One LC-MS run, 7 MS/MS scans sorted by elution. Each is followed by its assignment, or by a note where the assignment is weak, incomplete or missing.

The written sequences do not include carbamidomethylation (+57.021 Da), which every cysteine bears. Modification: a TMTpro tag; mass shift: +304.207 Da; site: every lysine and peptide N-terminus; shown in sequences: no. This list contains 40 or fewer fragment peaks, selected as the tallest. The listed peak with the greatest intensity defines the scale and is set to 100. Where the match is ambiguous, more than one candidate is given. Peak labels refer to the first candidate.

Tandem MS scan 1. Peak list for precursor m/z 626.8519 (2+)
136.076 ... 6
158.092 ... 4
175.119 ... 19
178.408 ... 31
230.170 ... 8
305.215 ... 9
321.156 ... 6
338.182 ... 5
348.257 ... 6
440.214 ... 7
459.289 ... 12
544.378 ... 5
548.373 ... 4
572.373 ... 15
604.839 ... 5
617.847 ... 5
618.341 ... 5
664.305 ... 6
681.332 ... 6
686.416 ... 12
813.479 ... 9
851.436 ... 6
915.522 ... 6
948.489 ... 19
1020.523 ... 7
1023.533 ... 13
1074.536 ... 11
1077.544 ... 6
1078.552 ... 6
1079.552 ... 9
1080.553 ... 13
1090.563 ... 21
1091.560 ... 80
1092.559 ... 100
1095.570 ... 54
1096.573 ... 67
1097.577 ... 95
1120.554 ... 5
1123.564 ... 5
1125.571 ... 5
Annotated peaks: 175.119 is y1 +R, 338.182 is y2 +Y, 681.332 is y5 +NQT, 851.436 is y7 +GI, 459.289 is b2 +PG, 572.373 is b3 +I, 686.416 is b4 +N, 915.522 is b6 +QT, 158.092 is y1-NH3, 321.156 is y2-NH3, 664.305 is y5-NH3, 544.378 is a3, 617.847 is precursor-H2O^2, 618.341 is precursor-NH3^2, 136.076 is imm. Y, 305.215 is intact tag
Proposed peptides:
1. PGINQTYR (confidence 99%)
Error: -0.3 ppm; Explained intensity: 18%; Measured neutral mass: 1251.689 Da

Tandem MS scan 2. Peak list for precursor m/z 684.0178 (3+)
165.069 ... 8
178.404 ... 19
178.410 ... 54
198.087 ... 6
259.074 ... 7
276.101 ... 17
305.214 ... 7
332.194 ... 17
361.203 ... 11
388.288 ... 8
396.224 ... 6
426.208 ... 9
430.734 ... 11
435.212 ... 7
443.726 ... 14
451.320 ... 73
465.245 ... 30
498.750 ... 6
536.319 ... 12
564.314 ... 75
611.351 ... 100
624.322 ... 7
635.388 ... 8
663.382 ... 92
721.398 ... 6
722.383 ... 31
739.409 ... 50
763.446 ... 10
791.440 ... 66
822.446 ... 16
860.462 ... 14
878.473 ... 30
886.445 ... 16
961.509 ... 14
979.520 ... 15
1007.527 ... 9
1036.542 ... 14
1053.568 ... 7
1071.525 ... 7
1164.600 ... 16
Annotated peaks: 451.320 is y1 +K, 611.351 is y2 +C, 739.409 is y3 +Q, 886.445 is y4 +M[+15.9949], 443.726 is y4^2, 1071.525 is y6 +GQ, 465.245 is b1 +C, 564.314 is b2 +V, 663.382 is b3 +V, 791.440 is b4 +Q, 878.473 is b5 +S, 979.520 is b6 +T, 1036.542 is b7 +G, 1164.600 is b8 +Q, 721.398 is y3-H2O, 722.383 is y3-NH3, 822.446 is y4-CH4SO, 435.212 is y4-NH3^2, 1007.527 is y6-CH4SO, 860.462 is b5-H2O, 961.509 is b6-H2O, 536.319 is a2, 635.388 is a3, 763.446 is a4, 276.101 is int QM[+15.9949], 305.214 is intact tag
Proposed peptides:
1. CVVQSTGQM[+15.9949]QCK (confidence 99%)
Error: +0.6 ppm; Explained intensity: 81%; Measured neutral mass: 2049.032 Da

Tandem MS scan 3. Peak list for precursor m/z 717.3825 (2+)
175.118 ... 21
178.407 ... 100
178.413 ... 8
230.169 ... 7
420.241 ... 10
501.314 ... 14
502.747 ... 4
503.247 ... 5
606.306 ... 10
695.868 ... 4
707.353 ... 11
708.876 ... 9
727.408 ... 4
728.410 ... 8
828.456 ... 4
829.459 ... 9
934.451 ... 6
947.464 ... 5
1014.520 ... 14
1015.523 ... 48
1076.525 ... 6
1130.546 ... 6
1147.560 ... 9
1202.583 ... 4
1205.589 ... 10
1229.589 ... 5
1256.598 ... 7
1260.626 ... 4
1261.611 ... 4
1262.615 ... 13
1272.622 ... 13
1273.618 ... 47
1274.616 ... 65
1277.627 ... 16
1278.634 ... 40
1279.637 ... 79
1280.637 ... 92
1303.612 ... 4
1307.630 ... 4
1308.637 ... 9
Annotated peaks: 175.118 is y1 +R, 501.314 is y5, 727.408 is y7 +PE, 828.456 is y8 +T, 1014.520 is y10 +GE, 420.241 is b1 +D, 606.306 is b3 +GE, 707.353 is b4 +T
Proposed peptides:
1. DGETPEAAALR (confidence 80%)
2. something else (confidence 20%)
Measured neutral mass: 1432.750 Da

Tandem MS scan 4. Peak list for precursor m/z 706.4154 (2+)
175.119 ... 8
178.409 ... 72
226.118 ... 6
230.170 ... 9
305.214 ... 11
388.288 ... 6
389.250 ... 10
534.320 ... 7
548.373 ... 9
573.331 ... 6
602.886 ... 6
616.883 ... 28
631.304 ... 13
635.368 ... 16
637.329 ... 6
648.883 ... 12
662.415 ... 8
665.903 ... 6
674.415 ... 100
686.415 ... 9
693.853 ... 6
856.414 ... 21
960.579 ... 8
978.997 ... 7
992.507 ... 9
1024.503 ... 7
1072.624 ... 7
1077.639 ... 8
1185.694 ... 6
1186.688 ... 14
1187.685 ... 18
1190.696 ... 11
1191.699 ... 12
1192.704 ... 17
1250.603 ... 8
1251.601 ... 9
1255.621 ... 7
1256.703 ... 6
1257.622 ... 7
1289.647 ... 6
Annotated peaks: 548.373 is y2 +KP, 662.415 is y3 +N, 960.579 is y6 +GQI, 637.329 is b3 +M[+15.9949]GQ, 648.883 is b6^2 +INK, 573.331 is b3-CH4SO, 686.415 is b4-CH4SO, 674.415 is precursor-CH4SO^2, 305.214 is intact tag
Proposed peptides:
1. M[+15.9949]GQINKP (confidence 85%)
2. something else (confidence 15%)
Error: +0.9 ppm; Explained intensity: 31%; Measured neutral mass: 1410.816 Da

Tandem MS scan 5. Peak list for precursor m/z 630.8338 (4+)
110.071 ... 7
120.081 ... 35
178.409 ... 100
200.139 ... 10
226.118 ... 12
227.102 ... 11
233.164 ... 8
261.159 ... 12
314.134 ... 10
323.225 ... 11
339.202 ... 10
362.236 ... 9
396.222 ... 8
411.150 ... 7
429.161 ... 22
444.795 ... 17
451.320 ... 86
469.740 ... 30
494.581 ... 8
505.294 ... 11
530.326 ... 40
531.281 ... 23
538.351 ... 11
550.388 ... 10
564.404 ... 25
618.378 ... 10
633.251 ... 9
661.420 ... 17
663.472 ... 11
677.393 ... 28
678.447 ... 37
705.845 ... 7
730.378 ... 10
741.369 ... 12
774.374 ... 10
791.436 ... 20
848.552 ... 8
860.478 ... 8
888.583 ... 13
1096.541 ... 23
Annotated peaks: 451.320 is y1 +K, 564.404 is y2 +L, 678.447 is y3 +N, 848.552 is y5 +GI, 362.236 is b1 +G, 530.326 is b3 +PA, 677.393 is b4 +F, 791.436 is b5 +N, 1096.541 is b8 +M[+15.9949]AS, 661.420 is y3-NH3, 227.102 is int PE, 314.134 is int SPE, 429.161 is int PESD, 633.251 is int PESDFG, 120.081 is imm. F
Proposed peptides:
1. GPAFNM[+15.9949]ASPESDFGINLK picked at isotope +1 (confidence 99%)
Explained intensity: 50%; Measured neutral mass: 2519.306 Da (M+1 peak)

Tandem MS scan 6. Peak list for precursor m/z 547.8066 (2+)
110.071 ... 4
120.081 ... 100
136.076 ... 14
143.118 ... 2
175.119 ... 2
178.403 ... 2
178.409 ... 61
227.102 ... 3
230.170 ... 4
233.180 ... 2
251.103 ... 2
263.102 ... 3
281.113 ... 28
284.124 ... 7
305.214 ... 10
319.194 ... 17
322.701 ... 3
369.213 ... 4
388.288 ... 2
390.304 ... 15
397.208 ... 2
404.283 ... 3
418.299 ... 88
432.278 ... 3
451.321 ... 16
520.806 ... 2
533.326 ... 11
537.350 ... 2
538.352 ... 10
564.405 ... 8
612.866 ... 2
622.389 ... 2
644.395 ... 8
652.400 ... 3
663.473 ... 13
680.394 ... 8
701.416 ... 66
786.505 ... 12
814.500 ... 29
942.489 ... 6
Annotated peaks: 281.113 is y2 +FD, 418.299 is b1 +I, 644.395 is b3 +PE, 701.416 is b4 +G, 814.500 is b5 +L, 263.102 is y2-H2O, 390.304 is a1, 786.505 is a5, 227.102 is int PE, 284.124 is int PEG, 397.208 is int PEGL, 120.081 is imm. F, 305.214 is intact tag
Proposed peptides:
1. IPEGLFD (confidence 40%)
2. LPEGIFD (confidence 40%)
3. something else (confidence 20%)
Measured neutral mass: 1093.599 Da

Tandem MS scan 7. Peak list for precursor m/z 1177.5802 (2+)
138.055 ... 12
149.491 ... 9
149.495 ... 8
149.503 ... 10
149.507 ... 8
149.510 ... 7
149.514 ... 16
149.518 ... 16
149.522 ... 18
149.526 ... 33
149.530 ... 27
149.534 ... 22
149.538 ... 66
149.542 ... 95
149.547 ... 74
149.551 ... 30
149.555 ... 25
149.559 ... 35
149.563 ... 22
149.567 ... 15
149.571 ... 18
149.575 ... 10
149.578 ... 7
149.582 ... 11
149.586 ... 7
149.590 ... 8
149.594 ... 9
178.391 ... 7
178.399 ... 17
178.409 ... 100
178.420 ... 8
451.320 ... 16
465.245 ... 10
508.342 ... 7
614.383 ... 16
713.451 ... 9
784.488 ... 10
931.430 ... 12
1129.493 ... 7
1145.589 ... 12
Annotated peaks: 451.320 is y1 +K, 614.383 is y2 +Y, 713.451 is y3 +V, 784.488 is y4 +A, 465.245 is b1 +C, 931.430 is b5, 1129.493 is b7-CH4SO, 1145.589 is precursor-CH4SO^2
Proposed peptides:
1. CFGFDM[+15.9949]DYTLAVYK (confidence 75%)
2. something else (confidence 25%)
Measured neutral mass: 2353.146 Da

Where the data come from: Organism: Homo sapiens. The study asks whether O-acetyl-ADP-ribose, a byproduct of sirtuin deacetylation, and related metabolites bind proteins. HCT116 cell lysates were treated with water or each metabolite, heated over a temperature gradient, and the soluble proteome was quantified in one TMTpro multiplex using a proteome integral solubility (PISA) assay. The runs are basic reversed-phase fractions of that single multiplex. Recorded for this sample: strain: HCT116; material: cell lysate; extract: soluble fraction after 48-58 °C heat gradient; multiplexed treatments: water control, O-acetyl-ADP-ribose, ADP-ribose, nicotinamide, NAD, AMP (1 mM each). Enzyme used for proteolysis: trypsin. Mass spectrometer Orbitrap Fusion Lumos, fragmentation HCD.